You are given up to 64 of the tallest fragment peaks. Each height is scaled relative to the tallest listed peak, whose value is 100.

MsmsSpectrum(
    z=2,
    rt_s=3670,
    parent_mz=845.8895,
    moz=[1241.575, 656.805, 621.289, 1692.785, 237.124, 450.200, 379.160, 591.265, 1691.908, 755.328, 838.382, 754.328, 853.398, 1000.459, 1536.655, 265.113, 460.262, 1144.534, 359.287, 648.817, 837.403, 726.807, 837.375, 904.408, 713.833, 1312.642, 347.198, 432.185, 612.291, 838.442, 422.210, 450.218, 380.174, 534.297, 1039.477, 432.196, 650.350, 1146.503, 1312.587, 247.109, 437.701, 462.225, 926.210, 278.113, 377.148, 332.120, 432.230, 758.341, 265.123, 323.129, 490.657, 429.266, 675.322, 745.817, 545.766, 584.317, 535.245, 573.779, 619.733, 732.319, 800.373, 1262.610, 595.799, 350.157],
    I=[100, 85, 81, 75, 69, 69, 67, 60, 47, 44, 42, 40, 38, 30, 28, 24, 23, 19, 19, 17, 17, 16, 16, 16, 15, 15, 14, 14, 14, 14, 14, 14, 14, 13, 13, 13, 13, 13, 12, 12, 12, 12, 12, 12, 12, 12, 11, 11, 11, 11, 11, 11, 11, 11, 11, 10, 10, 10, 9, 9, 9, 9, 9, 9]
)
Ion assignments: 237.124 (a2), 247.109 (b2-H2O), 265.123 (b2), 278.113 (int YN), 347.198 (y3), 379.160 (b3), 432.185 (b4-H2O), 450.200 (b4), 462.225 (y4), 535.245 (y9-H2O^2+), 591.265 (y5), 612.291 (y11-H2O^2+), 621.289 (y11^2+), 656.805 (y12^2+), 713.833 (y13^2+), 754.328 (y6), 837.375 (precursor-NH3^2+), 838.382 (b8), 853.398 (y7), 1000.459 (y8), 1144.534 (y10), 1241.575 (y11), 1312.587 (y12)
ID: TYNAPGSFVYEDAEK, very strong, 99%
Modifications: none | Theoretical neutral mass: 1689.7522 Da | Error: +7.2 ppm | Backbone bonds with an ion: 10 of 14 | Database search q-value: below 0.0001 | Protein: Chromatin structure-remodeling complex subunit rsc4 (rsc4, Q09948) | Position in protein: 223-237 | Protein's organism: Schizosaccharomyces pombe | Neutral mass: 1689.764 Da

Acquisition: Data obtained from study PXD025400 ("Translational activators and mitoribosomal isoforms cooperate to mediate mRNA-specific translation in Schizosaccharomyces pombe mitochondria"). Sample source (organism): Schizosaccharomyces pombe 927. Sample conditions: material: mitochondria; extract: anti-cMyc immunoprecipitate. Proteolytic enzyme: trypsin. Acquisition instrument: timsTOF Pro.